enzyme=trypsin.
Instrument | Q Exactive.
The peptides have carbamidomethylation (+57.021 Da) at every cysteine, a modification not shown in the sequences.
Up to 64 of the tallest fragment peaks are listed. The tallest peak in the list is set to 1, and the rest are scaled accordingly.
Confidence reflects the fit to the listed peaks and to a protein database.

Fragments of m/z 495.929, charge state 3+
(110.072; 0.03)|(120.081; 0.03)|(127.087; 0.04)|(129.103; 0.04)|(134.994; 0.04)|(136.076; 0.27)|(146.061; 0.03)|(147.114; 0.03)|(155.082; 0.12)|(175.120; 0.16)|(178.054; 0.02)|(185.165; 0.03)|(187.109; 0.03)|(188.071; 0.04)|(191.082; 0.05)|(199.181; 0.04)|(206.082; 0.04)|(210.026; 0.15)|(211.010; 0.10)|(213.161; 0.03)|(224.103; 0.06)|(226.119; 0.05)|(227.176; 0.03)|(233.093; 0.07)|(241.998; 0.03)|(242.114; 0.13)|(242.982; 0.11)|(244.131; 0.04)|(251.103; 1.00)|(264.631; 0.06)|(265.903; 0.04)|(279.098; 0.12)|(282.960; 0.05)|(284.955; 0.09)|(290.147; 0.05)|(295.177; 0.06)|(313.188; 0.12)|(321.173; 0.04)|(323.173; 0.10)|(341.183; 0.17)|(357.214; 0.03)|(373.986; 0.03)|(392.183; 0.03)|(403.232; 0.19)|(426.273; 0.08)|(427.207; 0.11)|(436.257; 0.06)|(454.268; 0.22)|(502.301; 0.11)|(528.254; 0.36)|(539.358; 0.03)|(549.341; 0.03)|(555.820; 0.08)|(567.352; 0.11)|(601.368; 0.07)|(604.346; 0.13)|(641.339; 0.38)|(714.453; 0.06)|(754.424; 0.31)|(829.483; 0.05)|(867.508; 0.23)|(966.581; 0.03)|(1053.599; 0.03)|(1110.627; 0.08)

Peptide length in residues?
Its length is 13 residues.

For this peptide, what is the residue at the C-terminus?
Arginine, i.e. R.

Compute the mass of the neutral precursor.
That works out to 1484.765 Da: (m/z − 1.00728) × 3.

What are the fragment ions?
Imm-H at 110.072; PG-CO internal at 127.087; Imm-Y at 136.076; PG internal at 155.082; y1 at 175.120; VL-CO internal at 185.165; SV internal at 187.109; LI-CO internal at 199.181; VL internal at 213.161; PGS-H2O internal at 224.103; GSV-H2O internal at 226.119; LI internal at 227.176; PGS internal at 242.114; GSV internal at 244.131; a2 at 251.103; y4^2 at 264.631; b2 at 279.098; y2 at 290.147; y5^2 at 321.173; PGSV internal at 341.183; GSVL internal at 357.214; y11^3 at 403.232; y3 at 427.207; PGSVL internal at 454.268; y4 at 528.254; y10^2 at 555.820; PGSVLI internal at 567.352; y11^2 at 604.346; y5 at 641.339; y6 at 754.424; y7 at 867.508; y8 at 966.581; y9 at 1053.599; y10 at 1110.627

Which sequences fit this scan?
- DYPGSVLIITHDR (prob. 0.99)